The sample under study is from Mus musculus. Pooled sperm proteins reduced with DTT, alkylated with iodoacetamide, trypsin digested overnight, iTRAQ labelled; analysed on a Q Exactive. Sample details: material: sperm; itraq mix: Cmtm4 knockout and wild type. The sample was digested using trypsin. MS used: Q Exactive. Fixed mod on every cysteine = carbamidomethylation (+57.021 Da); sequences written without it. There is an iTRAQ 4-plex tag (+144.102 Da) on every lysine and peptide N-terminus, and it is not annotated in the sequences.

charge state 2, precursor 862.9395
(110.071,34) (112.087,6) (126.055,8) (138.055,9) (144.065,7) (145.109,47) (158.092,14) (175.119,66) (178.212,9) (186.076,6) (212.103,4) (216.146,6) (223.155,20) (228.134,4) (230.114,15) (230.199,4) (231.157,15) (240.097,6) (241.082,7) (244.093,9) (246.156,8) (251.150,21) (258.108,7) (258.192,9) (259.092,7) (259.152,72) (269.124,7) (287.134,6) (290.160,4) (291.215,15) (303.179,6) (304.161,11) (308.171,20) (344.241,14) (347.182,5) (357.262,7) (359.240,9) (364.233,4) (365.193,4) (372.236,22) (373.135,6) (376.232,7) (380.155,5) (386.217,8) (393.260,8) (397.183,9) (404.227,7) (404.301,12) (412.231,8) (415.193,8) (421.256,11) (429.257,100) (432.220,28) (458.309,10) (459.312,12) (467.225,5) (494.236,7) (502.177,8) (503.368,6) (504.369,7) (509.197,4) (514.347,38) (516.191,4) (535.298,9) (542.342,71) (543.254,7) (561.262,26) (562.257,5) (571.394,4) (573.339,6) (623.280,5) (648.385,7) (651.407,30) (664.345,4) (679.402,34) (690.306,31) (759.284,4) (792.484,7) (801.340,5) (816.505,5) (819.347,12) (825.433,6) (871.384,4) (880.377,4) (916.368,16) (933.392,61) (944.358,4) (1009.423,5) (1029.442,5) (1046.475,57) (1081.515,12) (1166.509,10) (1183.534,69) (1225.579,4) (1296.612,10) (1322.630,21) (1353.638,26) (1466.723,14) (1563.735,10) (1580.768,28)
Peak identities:
mz,ion
429.26,b3
259.15,b1
542.34,b4
1183.53,y9
175.12,y1
933.39,y7
1046.48,y8
145.11,intact tag
514.35,a4
679.40,b5
110.07,immonium H
690.31,y5
651.41,a5
432.22,y3
561.26,y4
1353.64,y11
372.24,b2
251.15,internal LH
308.17,internal GLH
223.16,internal LH-CO
916.37,y7-NH3
231.16,a1
230.11,internal EQ-CO
158.09,y1-NH3
1466.72,y12
344.24,a2
819.35,y6
304.16,y2
421.26,internal LGLH
1296.61,y10
1166.51,y9-NH3
244.09,internal NE
415.19,y3-NH3
412.23,b3-NH3
502.18,internal NEEE
494.24,internal HINE
543.25,y4-H2O
792.48,b6
241.08,internal EE-H2O
259.09,internal EE
258.11,internal EQ
240.10,internal EQ-H2O
287.13,y2-NH3
373.14,internal NEE
112.09,immonium R-NH3
1029.44,y8-NH3
801.34,y6-H2O
228.13,internal IN
516.19,internal EEEQ
364.23,internal LHI
365.19,internal HIN
Best match: NLGLHINEEEQER (near certain)
PTMs: only the fixed ones
Error: +1.9 ppm
Bonds covered: 12 of 12
Taxon: Mus musculus
Residues whose order the peaks leave open: none